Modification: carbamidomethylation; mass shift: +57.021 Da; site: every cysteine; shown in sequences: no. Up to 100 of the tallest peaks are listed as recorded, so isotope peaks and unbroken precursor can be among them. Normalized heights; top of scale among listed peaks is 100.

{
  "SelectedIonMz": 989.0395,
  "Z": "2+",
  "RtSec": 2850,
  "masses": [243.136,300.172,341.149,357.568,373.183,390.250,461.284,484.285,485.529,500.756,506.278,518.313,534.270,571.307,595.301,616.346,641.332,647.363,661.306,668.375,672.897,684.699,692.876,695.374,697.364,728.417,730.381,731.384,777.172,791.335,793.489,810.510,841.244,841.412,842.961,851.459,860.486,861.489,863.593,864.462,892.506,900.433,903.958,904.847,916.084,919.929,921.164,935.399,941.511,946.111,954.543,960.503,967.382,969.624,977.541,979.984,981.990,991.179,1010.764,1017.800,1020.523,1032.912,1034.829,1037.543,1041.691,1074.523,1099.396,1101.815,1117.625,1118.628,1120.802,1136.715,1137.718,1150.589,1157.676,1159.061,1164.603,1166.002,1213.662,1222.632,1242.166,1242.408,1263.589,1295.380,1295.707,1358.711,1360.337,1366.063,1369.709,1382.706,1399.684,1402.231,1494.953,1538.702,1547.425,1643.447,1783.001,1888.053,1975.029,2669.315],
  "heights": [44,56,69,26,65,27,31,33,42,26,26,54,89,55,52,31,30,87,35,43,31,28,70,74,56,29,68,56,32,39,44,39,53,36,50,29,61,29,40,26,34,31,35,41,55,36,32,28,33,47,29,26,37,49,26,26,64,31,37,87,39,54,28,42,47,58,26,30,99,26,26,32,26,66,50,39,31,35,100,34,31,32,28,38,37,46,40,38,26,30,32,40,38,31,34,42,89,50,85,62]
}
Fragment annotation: no ion series assigned
Match: none found
Measured neutral mass: 1976.064 Da

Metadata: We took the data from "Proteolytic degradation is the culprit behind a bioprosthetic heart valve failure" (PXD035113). The material is from Homo sapiens. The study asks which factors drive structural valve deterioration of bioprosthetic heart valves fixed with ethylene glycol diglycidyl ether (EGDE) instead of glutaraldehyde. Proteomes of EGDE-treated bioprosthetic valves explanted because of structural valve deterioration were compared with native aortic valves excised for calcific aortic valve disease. Digested with trypsin. These spectra were measured on maXis.